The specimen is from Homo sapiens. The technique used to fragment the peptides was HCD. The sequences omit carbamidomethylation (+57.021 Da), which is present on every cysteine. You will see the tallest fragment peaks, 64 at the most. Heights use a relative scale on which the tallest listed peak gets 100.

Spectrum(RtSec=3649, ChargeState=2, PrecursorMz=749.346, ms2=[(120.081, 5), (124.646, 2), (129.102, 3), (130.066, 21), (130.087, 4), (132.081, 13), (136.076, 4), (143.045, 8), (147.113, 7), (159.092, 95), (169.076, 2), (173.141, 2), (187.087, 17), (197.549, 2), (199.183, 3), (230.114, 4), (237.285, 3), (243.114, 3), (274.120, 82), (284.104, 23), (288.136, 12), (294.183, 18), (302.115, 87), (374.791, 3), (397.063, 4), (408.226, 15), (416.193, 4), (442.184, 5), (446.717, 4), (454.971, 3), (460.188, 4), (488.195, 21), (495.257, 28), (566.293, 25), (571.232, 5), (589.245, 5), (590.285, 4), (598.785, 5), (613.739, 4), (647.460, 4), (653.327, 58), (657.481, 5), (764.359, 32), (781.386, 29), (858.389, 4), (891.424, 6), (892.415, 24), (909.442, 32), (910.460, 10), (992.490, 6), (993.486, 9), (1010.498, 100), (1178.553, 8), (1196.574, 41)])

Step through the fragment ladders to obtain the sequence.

Neutral precursor mass: 1496.677 Da, from m/z 749.346 at charge 2+.

For the y series, read from the C-terminus and start from water plus a proton (19.018):
y1 147.113: +128.095 = K
y2 294.183: +147.070 = F
y3 408.226: +114.043 = N
y4 495.257: +87.031 = S
y5 566.293: +71.036 = A
y6 653.327: +87.034 = S
y7 781.386: +128.059 = Q
y8 909.442: +128.056 = Q
y9 1010.498: +101.056 = T
y10 1196.574: +186.076 = W
Step from the final y ion to the whole peptide (MH+): 301.11 = perhaps D + W (order unknown)

The b ions, taken from the N-terminus, build up from a proton (1.007):
b2 302.115: +301.108 = perhaps D + W (order unknown)
b3 488.195: +186.080 = W
b4 589.245: +101.050 = T

The steps fix [gap 301.108]WTQQSASNFK, where a mass stands for residues that they leave open.

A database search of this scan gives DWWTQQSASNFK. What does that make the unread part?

The gap of 301.108 is DW, calculated 301.106.
The peptide's calculated mass is 1496.668 Da.

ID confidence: 99%
Fragment matches: 147.113 [y(1)], 294.183 [y(2)], 408.226 [y(3)], 495.257 [y(4)], 566.293 [y(5)], 653.327 [y(6)], 781.386 [y(7)], 909.442 [y(8)], 1010.498 [y(9)], 1196.574 [y(10)], 598.785 [y(10)++], 302.115 [b(2)], 488.195 [b(3)], 589.245 [b(4)], 129.102 [y(1)-H2O], 130.087 [y(1)-NH3], 764.359 [y(7)-NH3], 892.415 [y(8)-NH3], 446.717 [y(8)-NH3++], 992.490 [y(9)-H2O], 1178.553 [y(10)-H2O], 284.104 [b(2)-H2O], 571.232 [b(4)-H2O], 274.120 [a(2)], 230.114 [int TQ], 288.136 [int WT], 416.193 [int WTQ], 120.081 [imm. F], 159.092 [imm. W]